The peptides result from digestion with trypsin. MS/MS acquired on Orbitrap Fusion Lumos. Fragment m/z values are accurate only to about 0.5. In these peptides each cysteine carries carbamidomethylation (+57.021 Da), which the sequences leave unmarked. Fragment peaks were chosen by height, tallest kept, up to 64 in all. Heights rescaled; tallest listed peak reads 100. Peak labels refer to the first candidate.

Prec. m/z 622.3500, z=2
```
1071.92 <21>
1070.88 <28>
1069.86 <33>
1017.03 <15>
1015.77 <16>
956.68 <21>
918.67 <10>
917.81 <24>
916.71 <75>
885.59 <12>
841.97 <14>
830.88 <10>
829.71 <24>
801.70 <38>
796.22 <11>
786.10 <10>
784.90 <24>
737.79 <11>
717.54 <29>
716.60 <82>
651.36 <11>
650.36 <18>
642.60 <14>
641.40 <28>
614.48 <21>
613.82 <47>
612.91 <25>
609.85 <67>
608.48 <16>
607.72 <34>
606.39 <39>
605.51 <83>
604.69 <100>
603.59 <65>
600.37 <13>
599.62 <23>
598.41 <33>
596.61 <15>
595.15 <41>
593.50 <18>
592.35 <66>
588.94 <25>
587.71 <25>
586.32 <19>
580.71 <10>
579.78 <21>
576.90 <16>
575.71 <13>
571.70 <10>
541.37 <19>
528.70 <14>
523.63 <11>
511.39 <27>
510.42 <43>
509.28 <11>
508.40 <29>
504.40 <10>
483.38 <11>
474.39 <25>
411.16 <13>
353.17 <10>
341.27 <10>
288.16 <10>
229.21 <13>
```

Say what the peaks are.
474.39 y4
603.59 y5
716.60 y6
829.71 y7
916.71 y8
1015.77 y9
229.21 b2
641.40 b6
885.59 b8
956.68 b9
1069.86 b10
510.42 b5-H2O
613.82 precursor-H2O^2
642.60 b6 13C
717.54 y6 13C
830.88 y7 13C
917.81 y8 13C
1070.88 b10 13C

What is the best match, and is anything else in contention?
DIVSILEDAIR (99%)

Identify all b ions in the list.
b2, b6, b8, b9 and b10.